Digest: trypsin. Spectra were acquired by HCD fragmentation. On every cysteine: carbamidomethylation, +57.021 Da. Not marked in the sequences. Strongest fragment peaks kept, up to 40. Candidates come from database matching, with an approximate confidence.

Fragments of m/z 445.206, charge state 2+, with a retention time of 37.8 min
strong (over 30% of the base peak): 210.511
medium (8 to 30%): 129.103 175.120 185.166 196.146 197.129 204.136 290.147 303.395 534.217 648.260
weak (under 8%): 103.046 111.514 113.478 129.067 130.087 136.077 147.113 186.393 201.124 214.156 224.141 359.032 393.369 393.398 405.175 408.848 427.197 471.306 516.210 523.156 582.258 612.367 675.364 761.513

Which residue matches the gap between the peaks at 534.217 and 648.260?
Subtraction gives 114.043, which matches the residue mass of asparagine (N) (114.043).

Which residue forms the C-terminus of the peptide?
Arginine, symbol R.

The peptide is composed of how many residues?
Peptide length = 7 residues.

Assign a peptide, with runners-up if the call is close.
1) QLNEDDR, 0.99

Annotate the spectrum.
y1 = 175.120, a2 = 214.156, b2-H2O = 224.141, y2 = 290.147, y3 = 405.175, y4-H2O = 516.210, y4 = 534.217, b5-H2O = 582.258, y5 = 648.260